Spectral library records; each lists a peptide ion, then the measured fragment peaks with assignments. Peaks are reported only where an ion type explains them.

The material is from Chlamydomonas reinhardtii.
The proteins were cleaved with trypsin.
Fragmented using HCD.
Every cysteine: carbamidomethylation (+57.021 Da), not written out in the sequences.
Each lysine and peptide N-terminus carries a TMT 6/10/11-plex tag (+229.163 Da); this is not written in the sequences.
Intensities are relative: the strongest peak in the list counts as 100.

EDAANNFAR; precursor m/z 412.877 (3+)
112.0870;3 = imm(R-NH3)
120.0807;16 = imm(F)
158.0922;9 = y1-NH3
175.1187;28 = y1
229.0926;5 = int. NN
229.1290;5 = y2-NH3
230.1698;10 = whole tag
246.1555;22 = y2
331.2168;4 = a1
359.2120;12 = b1
376.1968;3 = y3-NH3
393.2237;13 = y3
474.2388;100 = b2
490.2398;6 = y4-NH3
507.2660;13 = y4
517.2813;10 = a3
545.2758;55 = b3
588.3181;5 = a4
604.2823;10 = y5-NH3
616.3124;14 = b4
621.3091;12 = y5
730.3562;7 = b5
827.3697;3 = b6-NH3
Confidence: 99%

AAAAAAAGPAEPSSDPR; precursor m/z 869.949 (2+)
175.1187;14 = y1
230.1697;7 = whole tag
254.1600;2 = y2-H2O
255.1442;7 = y2-NH3
272.1710;100 = y2
273.2115;4 = a1
298.1387;2 = int. PAE
301.2057;6 = b1
372.2432;9 = b2
387.1512;4 = int. PSSD
443.2811;9 = b3
486.3217;2 = a4
514.3175;12 = b4
585.3539;15 = b5
656.3914;16 = b6
658.3161;4 = y6
727.4284;11 = b7
784.4481;7 = b8
952.5364;1 = b10
1012.4669;2 = y10
1081.5828;5 = b11
1154.5435;1 = y12
1225.5787;1 = y13
1467.7208;5 = b15
Confidence: 99%